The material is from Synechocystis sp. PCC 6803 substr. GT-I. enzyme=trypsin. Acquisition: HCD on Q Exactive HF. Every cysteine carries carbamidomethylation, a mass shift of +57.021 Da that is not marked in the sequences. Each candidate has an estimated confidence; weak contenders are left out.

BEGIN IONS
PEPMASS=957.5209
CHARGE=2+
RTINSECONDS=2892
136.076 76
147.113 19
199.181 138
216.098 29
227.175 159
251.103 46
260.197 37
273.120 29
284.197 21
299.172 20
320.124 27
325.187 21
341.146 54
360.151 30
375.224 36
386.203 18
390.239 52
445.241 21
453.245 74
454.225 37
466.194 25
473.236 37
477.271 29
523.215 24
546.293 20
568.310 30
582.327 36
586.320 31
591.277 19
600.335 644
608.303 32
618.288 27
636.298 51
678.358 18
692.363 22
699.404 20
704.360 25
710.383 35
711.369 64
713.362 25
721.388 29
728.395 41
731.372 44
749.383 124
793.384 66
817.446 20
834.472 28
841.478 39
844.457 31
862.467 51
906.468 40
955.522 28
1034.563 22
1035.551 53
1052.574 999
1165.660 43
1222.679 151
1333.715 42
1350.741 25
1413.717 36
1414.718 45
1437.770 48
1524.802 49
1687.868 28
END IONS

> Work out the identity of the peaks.
136.076 (Y immonium), 147.113 (y(1)), 199.181 (a(2)), 216.098 (internal-SQ), 227.175 (b(2)), 251.103 (internal-YS), 260.197 (y(2)), 273.120 (internal-SQG), 299.172 (internal-QGI), 325.187 (internal-IPN), 341.146 (internal-PQD), 360.151 (internal-SSQG), 375.224 (y(3)), 386.203 (internal-SQGI), 390.239 (b(3)), 453.245 (internal-PNLQ), 466.194 (internal-YSSQ), 477.271 (b(4)), 546.293 (b(5)-H2O), 582.327 (y(5)-H2O), 600.335 (y(5)), 678.358 (internal-PNLQPQ), 692.363 (b(6)), 710.383 (y(6)-H2O), 711.369 (y(6)-NH3), 721.388 (a(7)), 728.395 (y(6)), 731.372 (b(7)-H2O), 749.383 (b(7)), 834.472 (a(8)), 841.478 (y(7)), 844.457 (b(8)-H2O), 862.467 (b(8)), 955.522 (y(8)), 1034.563 (y(9)-H2O), 1035.551 (y(9)-NH3), 1052.574 (y(9)), 1165.660 (y(10)), 1222.679 (y(11)), 1333.715 (y(12)-NH3), 1350.741 (y(12)), 1437.770 (y(13)), 1524.802 (y(14)), 1687.868 (y(15))

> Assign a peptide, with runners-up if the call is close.
LIYSSQGIPNLQPQDLK, 99%